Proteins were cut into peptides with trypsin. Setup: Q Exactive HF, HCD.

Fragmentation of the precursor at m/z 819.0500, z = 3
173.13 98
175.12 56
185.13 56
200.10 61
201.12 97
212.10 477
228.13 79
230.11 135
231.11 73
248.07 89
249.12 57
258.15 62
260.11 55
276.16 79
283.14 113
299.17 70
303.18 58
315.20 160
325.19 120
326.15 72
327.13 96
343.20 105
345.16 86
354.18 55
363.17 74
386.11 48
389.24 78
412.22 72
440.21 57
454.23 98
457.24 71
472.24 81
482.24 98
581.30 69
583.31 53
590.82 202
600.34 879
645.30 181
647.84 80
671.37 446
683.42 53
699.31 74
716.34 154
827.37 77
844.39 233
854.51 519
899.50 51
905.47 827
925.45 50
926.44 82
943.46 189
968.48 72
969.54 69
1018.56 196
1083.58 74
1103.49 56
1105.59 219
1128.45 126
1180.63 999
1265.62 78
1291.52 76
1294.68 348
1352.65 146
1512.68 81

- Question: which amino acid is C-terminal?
  That is lysine (K).

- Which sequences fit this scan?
  1) FTNPNAAQVC(+57.02)SC(+57.02)SLSFAPNLEK | near certain, 99%

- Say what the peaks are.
  276.16 [y2+], 389.24 [y3+], 600.34 [y5+], 671.37 [y6+], 905.47 [y8+], 1018.56 [y9+], 1105.59 [y10+], 1265.62 [y11+], 1352.65 [y12+], 1512.68 [y13+], 249.12 [b2+], 363.17 [b3+], 645.30 [b6+], 716.34 [b7+], 844.39 [b8+], 943.46 [b9+], 1103.49 [b10+], 258.15 [y2-H2O+], 583.31 [y5-NH3+], 231.11 [b2-H2O+], 345.16 [b3-H2O+], 699.31 [b7-NH3+], 827.37 [b8-NH3+], 925.45 [b9-H2O+], 926.44 [b9-NH3+], 173.13 [int SL-CO], 200.10 [int AQ], 201.12 [int SL], 212.10 [int NP], 228.13 [int QV], 248.07 [int C(+57.02)S], 260.11 [int VC(+57.02)], 283.14 [int PNA], 299.17 [int AQV], 325.19 [int PNL], 326.15 [int NPN], 354.18 [int PNAA], 454.23 [int PNLE], 482.24 [int PNAAQ], 581.30 [int PNAAQV]

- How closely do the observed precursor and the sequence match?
  By calculation the m/z is 819.0509, which means an error of -1.1 ppm.

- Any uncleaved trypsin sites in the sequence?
  None were missed.

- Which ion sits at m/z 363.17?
  Ion: b3+. m/z: 363.17. Corresponds to the first 3 residues (FTN), charge 1+.